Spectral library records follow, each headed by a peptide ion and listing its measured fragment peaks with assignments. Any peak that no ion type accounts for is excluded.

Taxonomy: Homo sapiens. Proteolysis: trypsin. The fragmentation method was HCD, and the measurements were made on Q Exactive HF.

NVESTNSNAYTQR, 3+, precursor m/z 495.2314
(136.08,89) immonium Y
(175.12,100) y1
(186.12,93) a2
(214.12,41) b2
(404.23,78) y3
(567.29,60) y4
(638.32,27) y5
(752.35,22) y6
Reliability: 99%

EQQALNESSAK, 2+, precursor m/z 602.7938
(84.04,57) immonium E-18
(86.10,31) immonium L/I
(101.07,59) immonium Q
(102.05,37) a1
(147.11,40) y1
(240.10,93) b2-18
(258.11,41) b2
(368.15,100) b3-18
(392.21,38) y4
(439.19,50) b4-18
(465.24,38) y9-18^2+
(521.25,27) y5
(635.29,82) y6
(748.37,76) y7
(819.42,75) y8
(930.43,27) y9-17
(947.46,50) y9
Reliability: 99%

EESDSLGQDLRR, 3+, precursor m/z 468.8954
(101.07,11) immonium Q
(102.06,28) a1
(171.11,14) LG internal
(173.13,30) SL-28 internal
(175.07,11) SD-28 internal
(175.12,43) y1
(201.12,17) SL internal
(203.07,16) SD internal
(222.66,18) y3^2+
(231.10,22) a2
(241.08,29) b2-18
(290.10,12) SDS internal
(372.71,76) y6^2+
(429.25,29) y7^2+
(444.31,12) y3
(472.77,100) y8^2+
(530.28,37) y9^2+
(564.79,13) y10-18^2+
(573.80,83) y10^2+
(727.39,23) y6-17
Reliability: 99%